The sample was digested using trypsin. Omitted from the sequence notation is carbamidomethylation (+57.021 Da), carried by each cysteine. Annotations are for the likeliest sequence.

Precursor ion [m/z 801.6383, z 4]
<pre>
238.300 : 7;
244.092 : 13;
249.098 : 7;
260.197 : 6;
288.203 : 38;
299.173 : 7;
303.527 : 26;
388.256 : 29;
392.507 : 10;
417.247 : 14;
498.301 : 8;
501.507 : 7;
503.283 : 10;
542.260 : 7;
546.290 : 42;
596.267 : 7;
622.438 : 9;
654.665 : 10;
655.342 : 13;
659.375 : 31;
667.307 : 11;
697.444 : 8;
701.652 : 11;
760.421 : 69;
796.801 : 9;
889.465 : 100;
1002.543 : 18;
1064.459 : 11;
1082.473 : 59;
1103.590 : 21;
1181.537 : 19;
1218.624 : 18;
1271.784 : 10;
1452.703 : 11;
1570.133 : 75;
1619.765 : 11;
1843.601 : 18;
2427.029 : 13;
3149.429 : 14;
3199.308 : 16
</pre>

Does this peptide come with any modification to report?
No, there is none to report.

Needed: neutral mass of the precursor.
3202.524 Da, found by subtracting 1.00728 from the m/z and multiplying the difference by 4.

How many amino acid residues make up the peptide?
Its length is 29 residues.

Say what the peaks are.
m/z 288.203: y2
m/z 417.247: y3
m/z 546.290: y4
m/z 659.375: y5
m/z 760.421: y6
m/z 889.465: y7
m/z 1002.543: y8
m/z 1103.590: y9
m/z 1218.624: y10
m/z 596.267: b5
m/z 667.307: b6
m/z 1082.473: b10
m/z 1181.537: b11
m/z 249.098: b2-H2O
m/z 1064.459: b10-H2O
m/z 244.092: internal-DQ
m/z 299.173: internal-QAV

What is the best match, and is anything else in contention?
EHSLEATDQAVQSAVGQSFDTLETLEELR - 99%